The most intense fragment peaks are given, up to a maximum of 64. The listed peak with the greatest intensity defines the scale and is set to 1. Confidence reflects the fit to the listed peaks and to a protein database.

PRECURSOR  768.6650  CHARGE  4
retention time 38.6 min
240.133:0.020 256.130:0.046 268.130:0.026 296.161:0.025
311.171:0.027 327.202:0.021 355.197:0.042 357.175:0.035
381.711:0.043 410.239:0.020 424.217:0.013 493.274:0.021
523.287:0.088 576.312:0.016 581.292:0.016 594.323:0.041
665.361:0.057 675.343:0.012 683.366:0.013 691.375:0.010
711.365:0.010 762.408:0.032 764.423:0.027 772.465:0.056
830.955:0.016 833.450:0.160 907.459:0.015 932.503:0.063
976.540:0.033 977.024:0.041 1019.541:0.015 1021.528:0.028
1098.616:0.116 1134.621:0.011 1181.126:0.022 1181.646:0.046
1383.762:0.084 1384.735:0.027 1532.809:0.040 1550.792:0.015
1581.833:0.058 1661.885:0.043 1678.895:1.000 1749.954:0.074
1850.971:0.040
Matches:
1) STPAPSAVPAAAVTTAPPTPSTPTQPTGNKKK - probable
Mods: none
Chemical formula: C134H223N37O45
Mass error: +0.3 ppm
Explained intensity: 76%
Cleavages seen: 11 of 31
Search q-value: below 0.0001
Protein match: GRIP domain-containing protein (SMACR_06837, A0A8S8ZL06)
Species: Sordaria macrospora
Assigned peaks:
ion	m/z
PAA internal	240.133
APS internal	256.130
b3-H2O	268.130
PPT internal	296.161
PAAA internal	311.171
PSAV internal	355.197
b4	357.175
PAAAV internal	410.239
PTQP internal	424.217
PAPSAV internal	523.287
PPTPST internal	581.292
y13-H2O(2+)	683.366
b8	711.365
y7	772.465
y16-H2O(2+)	830.955
y19(2+)	976.540
b12	1021.528
y10	1098.616
y24(2+)	1181.126
y11-H2O	1181.646
y13	1383.762
y29-H2O(2+)	1384.735
y15	1581.833
y16-NH3	1661.885
y16	1678.895
y17	1749.954
y18	1850.971

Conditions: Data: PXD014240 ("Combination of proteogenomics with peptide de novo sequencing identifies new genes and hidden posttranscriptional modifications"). Sample from Sordaria macrospora. Experimental condition: strain: R19027 (wild type); genotype: wild type; genome: PRJNA391581; material: mycelium; time: 7 days; medium: BMM liquid medium; method: trypsin digestion, pH 8. For digestion, trypsin was used.